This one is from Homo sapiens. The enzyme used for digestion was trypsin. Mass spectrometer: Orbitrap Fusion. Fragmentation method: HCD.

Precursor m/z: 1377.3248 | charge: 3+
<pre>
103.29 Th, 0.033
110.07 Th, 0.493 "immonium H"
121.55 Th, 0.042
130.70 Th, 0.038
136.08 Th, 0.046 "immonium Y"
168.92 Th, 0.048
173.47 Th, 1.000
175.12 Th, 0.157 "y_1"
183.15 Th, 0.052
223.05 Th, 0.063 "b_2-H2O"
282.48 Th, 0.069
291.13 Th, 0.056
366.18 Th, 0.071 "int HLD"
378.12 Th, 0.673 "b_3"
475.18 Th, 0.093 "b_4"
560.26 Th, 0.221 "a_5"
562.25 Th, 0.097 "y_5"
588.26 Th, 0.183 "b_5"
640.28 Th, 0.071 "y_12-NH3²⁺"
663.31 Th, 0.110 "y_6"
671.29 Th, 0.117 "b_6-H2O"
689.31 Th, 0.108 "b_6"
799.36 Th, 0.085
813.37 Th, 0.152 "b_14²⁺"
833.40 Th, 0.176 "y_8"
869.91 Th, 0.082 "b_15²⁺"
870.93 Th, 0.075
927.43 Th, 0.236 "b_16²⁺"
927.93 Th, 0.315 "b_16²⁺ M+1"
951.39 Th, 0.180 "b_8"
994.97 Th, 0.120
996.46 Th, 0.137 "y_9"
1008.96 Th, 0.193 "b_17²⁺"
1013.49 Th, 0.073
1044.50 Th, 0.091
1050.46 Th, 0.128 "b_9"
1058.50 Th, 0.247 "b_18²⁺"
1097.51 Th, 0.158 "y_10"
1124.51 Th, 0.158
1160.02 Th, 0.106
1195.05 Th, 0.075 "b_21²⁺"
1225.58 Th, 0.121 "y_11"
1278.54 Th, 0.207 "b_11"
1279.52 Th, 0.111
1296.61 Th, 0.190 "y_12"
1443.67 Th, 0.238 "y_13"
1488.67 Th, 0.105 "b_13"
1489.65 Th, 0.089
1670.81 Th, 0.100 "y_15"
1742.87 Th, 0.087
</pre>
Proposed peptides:
1. C[Pyro-carbamidomethyl]PHPLTFDVNNPLHLDYVMAAANLFAQTYGLTGSQDR (0.70)
2. none of these (0.30)
Neutral mass: 4128.953 Da